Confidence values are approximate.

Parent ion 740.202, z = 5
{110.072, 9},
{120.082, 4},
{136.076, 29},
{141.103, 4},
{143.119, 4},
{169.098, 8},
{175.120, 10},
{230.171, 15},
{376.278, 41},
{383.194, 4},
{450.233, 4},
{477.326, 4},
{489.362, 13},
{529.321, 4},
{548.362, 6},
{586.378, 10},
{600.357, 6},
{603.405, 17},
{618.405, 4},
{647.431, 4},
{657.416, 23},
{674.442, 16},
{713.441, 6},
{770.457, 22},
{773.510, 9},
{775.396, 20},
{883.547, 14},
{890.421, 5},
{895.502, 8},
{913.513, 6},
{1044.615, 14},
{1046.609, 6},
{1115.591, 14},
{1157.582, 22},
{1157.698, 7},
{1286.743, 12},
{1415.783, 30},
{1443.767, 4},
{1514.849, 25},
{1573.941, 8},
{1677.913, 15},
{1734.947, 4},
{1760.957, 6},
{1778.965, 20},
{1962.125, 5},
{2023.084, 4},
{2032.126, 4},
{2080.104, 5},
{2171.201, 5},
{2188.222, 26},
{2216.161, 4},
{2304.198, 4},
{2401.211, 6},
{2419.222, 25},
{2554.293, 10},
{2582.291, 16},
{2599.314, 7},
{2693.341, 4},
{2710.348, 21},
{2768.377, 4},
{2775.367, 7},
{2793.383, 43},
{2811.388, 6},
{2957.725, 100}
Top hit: [TMT6plex]-GVADK[TMT6plex]DIEEVYTPFGHSDYQTIVANIK[TMT6plex]
Probability correct: 99%
Modified residues: a TMT 6/10/11-plex tag on the N-terminus, a TMT 6/10/11-plex tag on K5 and a TMT 6/10/11-plex tag on K27
Formula: C159[13C]12H265N36[15N]3O51
Calculated mass: 3695.9655 Da
Bond coverage: 19 of 26
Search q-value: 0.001
Observed mass: 3695.974 Da
Assigned peaks:
H immonium 110.07
F immonium 120.08
Y immonium 136.08
tag ion 230.17
y1 376.28
y2 489.36
y3-NH3 586.38
y3 603.41
y4-NH3 657.42
y4 674.44
y5 773.51
b6 1044.62
b7 1157.70
b8 1286.74
b9 1415.78
b10 1514.85
b11 1677.91
b12-H2O 1760.96
b12 1778.97
b14 2023.08
b15 2080.10
b17 2304.20
b18-H2O 2401.21
b18 2419.22
a19 2554.29
b19 2582.29
b20-NH3 2693.34
b20 2710.35
b21-H2O 2793.38
b21 2811.39

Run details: Sample from Cupriavidus necator H16. Sample details: strain: H16; material: cells. Enzyme used for proteolysis: trypsin. Acquired on Q Exactive. Fragment peaks have been charge-reduced to 1+ wherever their charge could be determined.